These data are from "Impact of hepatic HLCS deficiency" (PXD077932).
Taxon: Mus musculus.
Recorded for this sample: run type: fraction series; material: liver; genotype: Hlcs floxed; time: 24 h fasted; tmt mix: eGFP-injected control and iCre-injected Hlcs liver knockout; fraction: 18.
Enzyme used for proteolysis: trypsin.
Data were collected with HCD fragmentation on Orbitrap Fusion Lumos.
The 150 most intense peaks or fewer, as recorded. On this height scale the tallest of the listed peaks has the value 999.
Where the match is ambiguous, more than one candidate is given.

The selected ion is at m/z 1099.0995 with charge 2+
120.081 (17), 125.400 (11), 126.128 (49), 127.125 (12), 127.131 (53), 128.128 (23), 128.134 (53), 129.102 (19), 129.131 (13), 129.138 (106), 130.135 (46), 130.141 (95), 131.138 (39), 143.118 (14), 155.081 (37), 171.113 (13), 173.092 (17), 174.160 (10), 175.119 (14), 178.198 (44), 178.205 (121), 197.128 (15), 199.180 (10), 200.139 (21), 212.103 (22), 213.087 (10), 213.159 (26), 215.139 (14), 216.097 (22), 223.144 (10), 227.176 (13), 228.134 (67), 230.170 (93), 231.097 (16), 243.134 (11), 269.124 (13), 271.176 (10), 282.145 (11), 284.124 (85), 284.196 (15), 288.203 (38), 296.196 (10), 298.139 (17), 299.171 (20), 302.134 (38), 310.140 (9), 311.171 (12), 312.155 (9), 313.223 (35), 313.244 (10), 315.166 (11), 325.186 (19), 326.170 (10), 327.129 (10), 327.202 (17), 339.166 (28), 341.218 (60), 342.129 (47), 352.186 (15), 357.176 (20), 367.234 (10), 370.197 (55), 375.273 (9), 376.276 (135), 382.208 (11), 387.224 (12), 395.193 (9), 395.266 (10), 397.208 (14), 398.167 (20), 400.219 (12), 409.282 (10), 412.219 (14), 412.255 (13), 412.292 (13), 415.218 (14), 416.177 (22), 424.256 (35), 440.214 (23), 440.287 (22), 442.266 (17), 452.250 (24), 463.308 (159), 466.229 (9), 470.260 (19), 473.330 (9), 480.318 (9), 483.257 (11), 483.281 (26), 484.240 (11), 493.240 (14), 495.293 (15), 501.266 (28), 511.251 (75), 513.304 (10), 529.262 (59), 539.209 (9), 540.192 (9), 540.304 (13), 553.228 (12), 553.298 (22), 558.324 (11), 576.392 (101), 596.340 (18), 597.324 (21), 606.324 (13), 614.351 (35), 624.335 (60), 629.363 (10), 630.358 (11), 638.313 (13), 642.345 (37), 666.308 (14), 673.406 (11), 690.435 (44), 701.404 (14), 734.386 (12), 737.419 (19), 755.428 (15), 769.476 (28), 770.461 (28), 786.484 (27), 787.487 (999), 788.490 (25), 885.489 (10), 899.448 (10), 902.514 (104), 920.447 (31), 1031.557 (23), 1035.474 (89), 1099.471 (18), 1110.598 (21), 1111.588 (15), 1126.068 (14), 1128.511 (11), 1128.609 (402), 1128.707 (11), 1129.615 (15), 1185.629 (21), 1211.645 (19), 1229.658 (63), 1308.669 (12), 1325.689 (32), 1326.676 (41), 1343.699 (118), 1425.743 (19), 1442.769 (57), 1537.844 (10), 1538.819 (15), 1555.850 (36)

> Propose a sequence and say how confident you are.
ATEIGGILVNTPEDPNLSK[+229.1629]
Conf.: 99%

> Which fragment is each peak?
787.487 (y(5)) | 1128.609 (y(8)) | 463.308 (y(2)) | 376.276 (y(1)) | 1343.699 (y(10)) | 129.138 (tag reporter) | 902.514 (y(6)) | 576.392 (y(3)) | 130.141 (tag reporter) | 230.170 (whole tag) | 284.124 (b(3)-H2O) | 511.251 (b(6)-H2O) | 228.134 (NL internal) | 1229.658 (y(9)) | 624.335 (b(7)-H2O) | 341.218 (IGGI internal) | 529.262 (b(6)) | 1442.769 (y(11)) | 128.134 (tag reporter) | 127.131 (tag reporter) | 126.128 (tag reporter) | 342.129 (PED internal) | 130.135 (tag reporter) | 690.435 (y(4)) | 1326.676 (y(10)-NH3) | 131.138 (tag reporter) | 302.134 (b(3)) | 642.345 (b(7)) | 155.081 (b(2)-H2O) | 1555.850 (y(12)) | 614.351 (a(7)) | 1325.689 (y(10)-H2O) | 501.266 (a(6)) | 769.476 (y(5)-H2O) | 770.461 (y(5)-NH3) | 213.159 (LV internal) | 788.490 (y(5) 13C) | 440.214 (DPNL internal) | 1031.557 (y(7)) | 128.128 (tag reporter) | 216.097 (NT internal) | 212.103 (PN internal) | 440.287 (ILVN internal) | 1110.598 (y(8)-H2O) | 200.139 (NL-CO internal) | 357.176 (EIGG internal) | 1425.743 (y(11)-NH3) | 737.419 (b(8)-H2O) | 325.186 (PNL internal) | 1211.645 (y(9)-H2O) | 327.202 (LVN internal) | 173.092 (b(2)) | 231.097 (TE internal) | 1111.588 (y(8)-NH3) | 284.196 (GIL internal) | 1129.615 (y(8) 13C) | 755.428 (b(8)) | 1538.819 (y(12)-NH3) | 143.118 (IG-CO internal) | 415.218 (b(4)) | 215.139 (EI-CO internal) | 397.208 (b(4)-H2O) | 666.308 (PEDPNL internal) | 412.219 (VNTP internal) | 129.131 (tag reporter) | 171.113 (IG internal) | 606.324 (y(9)-H2O^2+) | 227.176 (IL internal) | 127.125 (tag reporter) | 387.224 (a(4)) | 553.228 (PEDPN internal) | 673.406 (y(4)-NH3) | 243.134 (EI internal) | 315.166 (VNT internal) | 213.087 (DP internal) | 885.489 (y(6)-NH3) | 1537.844 (y(12)-H2O) | 199.180 (IL-CO internal) | 327.129 (DPN internal)

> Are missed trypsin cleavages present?
The peptide contains none.

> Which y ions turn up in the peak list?
y1, y2, y3, y4, y5, y6, y7, y8, y9, y10, y11 and y12.

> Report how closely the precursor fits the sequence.
The m/z should be 1099.0993 in theory, so the error is +0.2 ppm.

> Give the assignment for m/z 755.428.
The peak at m/z 755.428 belongs to b(8), i.e. the first 8 residues (ATEIGGIL), charge 1+.